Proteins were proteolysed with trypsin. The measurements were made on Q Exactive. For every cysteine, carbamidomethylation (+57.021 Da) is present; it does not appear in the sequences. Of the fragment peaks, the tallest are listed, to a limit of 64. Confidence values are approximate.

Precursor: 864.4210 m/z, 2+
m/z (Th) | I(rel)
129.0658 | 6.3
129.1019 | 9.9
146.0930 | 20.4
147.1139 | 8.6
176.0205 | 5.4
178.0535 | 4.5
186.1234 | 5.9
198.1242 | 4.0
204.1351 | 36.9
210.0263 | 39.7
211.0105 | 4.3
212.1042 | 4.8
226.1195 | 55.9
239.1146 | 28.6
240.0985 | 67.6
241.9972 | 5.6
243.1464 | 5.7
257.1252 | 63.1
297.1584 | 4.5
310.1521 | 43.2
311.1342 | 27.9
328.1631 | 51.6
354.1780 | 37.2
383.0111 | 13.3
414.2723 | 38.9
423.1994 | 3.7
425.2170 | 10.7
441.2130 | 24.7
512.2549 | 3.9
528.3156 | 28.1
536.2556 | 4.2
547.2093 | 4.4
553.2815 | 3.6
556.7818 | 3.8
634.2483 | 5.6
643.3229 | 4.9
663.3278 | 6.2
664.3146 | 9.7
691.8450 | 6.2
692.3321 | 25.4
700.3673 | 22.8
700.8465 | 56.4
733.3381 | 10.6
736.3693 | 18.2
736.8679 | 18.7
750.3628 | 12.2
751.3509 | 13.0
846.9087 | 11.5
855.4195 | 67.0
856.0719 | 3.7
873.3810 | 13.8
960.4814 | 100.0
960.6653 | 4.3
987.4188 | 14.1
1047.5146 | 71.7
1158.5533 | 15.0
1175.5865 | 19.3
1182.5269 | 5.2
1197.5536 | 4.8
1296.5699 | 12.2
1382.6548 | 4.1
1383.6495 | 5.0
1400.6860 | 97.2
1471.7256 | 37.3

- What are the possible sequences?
  #1 QQAPQQSPYGDNPLGK	99%

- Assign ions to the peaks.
  y1+ +K at 147.1139 | y2+ +G at 204.1351 | y4+ +PL at 414.2723 | y5+ +N at 528.3156 | y7+ +GD at 700.3673 | y9+ +PY at 960.4814 | y10+ +S at 1047.5146 | y13+ +PQQ at 1400.6860 | y13++ at 700.8465 | y14+ +A at 1471.7256 | y14++ at 736.3693 | b2+ +QQ at 257.1252 | b3+ +A at 328.1631 | b4+ +P at 425.2170 | y1-H2O+ at 129.1019 | y2-H2O+ at 186.1234 | y11-NH3+ at 1158.5533 | y13-NH3+ at 1383.6495 | y13-H2O++ at 691.8450 | y13-NH3++ at 692.3321 | b2-H2O+ at 239.1146 | b2-NH3+ at 240.0985 | b3-H2O+ at 310.1521 | b3-NH3+ at 311.1342 | b6-H2O+ at 663.3278 | b6-NH3+ at 664.3146 | b7-H2O+ at 750.3628 | b11-H2O+ at 1182.5269 | b12-H2O+ at 1296.5699 | precursor-H2O++ at 855.4195 | int. PQ-CO at 198.1242 | int. NP at 212.1042 | int. PQ at 226.1195 | int. QAP at 297.1584 | int. PQQ at 354.1780 | int. PQQS at 441.2130 | y14++ isotope at 736.8679

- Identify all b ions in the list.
  b2, b3 and b4.